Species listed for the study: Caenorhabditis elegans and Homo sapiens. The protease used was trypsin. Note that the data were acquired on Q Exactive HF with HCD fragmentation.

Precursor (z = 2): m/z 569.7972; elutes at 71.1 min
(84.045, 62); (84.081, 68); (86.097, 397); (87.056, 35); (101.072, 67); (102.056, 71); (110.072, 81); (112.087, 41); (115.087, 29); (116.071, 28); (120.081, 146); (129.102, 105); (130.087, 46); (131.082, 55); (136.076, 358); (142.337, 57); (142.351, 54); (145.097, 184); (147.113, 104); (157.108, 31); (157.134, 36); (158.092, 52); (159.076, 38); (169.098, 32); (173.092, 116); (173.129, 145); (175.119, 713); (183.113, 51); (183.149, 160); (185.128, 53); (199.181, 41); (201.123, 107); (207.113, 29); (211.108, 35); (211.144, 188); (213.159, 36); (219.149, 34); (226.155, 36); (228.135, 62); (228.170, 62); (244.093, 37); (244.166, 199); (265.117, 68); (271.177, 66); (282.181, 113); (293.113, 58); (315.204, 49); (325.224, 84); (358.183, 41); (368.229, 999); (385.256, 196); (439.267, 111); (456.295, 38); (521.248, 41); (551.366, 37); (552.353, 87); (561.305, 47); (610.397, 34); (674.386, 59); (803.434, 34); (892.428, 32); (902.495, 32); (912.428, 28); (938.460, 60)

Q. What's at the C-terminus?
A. Residue: lysine (K).

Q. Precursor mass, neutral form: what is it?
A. A neutral mass of 1137.580 Da follows from (m/z − 1.00728) × 2.

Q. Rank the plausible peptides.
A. TAYEIVM[+15.9949]APK
Match probability: 99%
Alternative assignments: none

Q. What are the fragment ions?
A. y1+ 147.113 | y2+ 244.166 | y3+ 315.204 | y5+ 561.305 | y6+ 674.386 | y7+ 803.434 | b2+ 173.092 | y1-H2O+ 129.102 | y1-NH3+ 130.087 | y2-H2O+ 226.155 | y6-CH4SO+ 610.397 | y8-CH4SO+ 902.495 | a2+ 145.097 | imm E-H2O 84.045 | imm K-NH3 84.081 | imm L/I 86.097 | imm E 102.056 | imm Y 136.076

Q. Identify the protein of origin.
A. Ground-like domain-containing protein (grd-3, Q9TYW7, Caenorhabditis elegans), residues 80 to 89.